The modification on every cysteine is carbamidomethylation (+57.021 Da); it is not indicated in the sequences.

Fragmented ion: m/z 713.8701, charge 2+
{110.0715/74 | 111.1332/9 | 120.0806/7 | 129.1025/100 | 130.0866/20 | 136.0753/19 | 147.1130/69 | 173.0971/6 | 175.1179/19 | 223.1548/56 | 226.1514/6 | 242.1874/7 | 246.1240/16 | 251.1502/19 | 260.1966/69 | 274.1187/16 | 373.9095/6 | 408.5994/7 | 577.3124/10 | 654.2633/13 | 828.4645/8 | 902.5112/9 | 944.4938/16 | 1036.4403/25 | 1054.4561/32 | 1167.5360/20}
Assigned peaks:
110.07	immonium H
129.10	y1-H2O
130.09	y1-NH3
147.11	y1
242.19	y2-H2O
246.12	a2
260.20	y2
274.12	b2
577.31	y10^2
654.26	b5
902.51	y8
1036.44	b9-H2O
1054.46	b9
1167.54	b10
First choice: SWNHEIESAILK, 99%
Precursor error: +0.3 ppm | Share of listed intensity explained: 73% | From protein: Valine--tRNA ligase (valS, A0A060HM95) | Taxon: Nitrososphaera viennensis

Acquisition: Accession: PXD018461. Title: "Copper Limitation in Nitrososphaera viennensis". The biological source of the sample is Nitrososphaera viennensis EN76. Sample conditions: strain: EN76; material: cells; treatment: copper limitation (TETA chelator); time: 13 days; extract: TRIzol protein extract. Digest: trypsin. Analysis was carried out on Q Exactive Plus. The software merged each recognised isotope cluster into one peak at charge 1.